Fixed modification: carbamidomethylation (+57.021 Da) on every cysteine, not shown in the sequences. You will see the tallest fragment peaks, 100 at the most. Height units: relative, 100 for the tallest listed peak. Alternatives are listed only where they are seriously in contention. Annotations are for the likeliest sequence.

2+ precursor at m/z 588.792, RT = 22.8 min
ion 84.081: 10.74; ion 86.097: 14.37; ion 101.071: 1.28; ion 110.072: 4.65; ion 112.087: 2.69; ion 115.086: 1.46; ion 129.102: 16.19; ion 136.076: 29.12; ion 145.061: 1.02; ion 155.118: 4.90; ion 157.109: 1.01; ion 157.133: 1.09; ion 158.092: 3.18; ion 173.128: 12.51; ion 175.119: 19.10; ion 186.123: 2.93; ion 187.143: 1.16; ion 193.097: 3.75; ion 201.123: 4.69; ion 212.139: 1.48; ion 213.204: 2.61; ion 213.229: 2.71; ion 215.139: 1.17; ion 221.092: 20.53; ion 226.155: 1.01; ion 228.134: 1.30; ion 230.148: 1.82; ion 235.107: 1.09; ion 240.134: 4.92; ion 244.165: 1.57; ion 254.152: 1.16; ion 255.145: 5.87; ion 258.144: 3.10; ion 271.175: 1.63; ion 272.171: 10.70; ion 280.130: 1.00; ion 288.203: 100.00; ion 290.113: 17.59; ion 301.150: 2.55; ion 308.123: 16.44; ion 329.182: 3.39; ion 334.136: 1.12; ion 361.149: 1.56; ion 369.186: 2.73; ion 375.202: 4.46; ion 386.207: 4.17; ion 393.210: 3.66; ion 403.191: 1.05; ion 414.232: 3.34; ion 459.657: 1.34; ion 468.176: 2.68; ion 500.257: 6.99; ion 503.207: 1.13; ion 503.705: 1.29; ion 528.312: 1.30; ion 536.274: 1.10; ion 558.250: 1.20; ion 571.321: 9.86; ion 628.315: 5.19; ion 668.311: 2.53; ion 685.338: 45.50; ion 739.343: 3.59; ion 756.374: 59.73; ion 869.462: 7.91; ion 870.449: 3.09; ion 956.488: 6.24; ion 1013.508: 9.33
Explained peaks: 86.097: imm. L/I | 101.071: imm. Q | 112.087: imm. R-NH3 | 136.076: imm. Y | 145.061: internal GS | 157.109: y1-H2O | 158.092: y1-NH3 | 173.128: internal SI-CO | 175.119: y1 | 193.097: a2 | 201.123: internal SI | 221.092: b2 | 240.134: internal GSI-H2O | 255.145: y2-NH3 | 258.144: internal GSI | 272.171: y2 | 280.130: a3 | 290.113: b3-H2O | 308.123: b3 | 329.182: internal GSIA | 369.186: y3-NH3 | 500.257: y4 | 628.315: y5 | 668.311: y6-NH3 | 685.338: y6 | 739.343: y7-NH3 | 756.374: y7 | 869.462: y8 | 956.488: y9 | 1013.508: y10
Peptide call: YGSIAGQNNPR
Confidence in the match: near certain, 99%
Alternatives: none found
Monoisotopic mass: 1175.5683 Da
Bond coverage: 9 of 10
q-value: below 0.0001
From protein: Uncharacterized protein (DPMN_075698, A0A9D3YKZ8)
Location: 222-232
Residues whose order the peaks leave open: none

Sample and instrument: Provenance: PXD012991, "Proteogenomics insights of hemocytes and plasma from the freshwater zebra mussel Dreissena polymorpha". Origin (species): Dreissena polymorpha. Proteins were proteolysed with trypsin. Instrument | Q Exactive.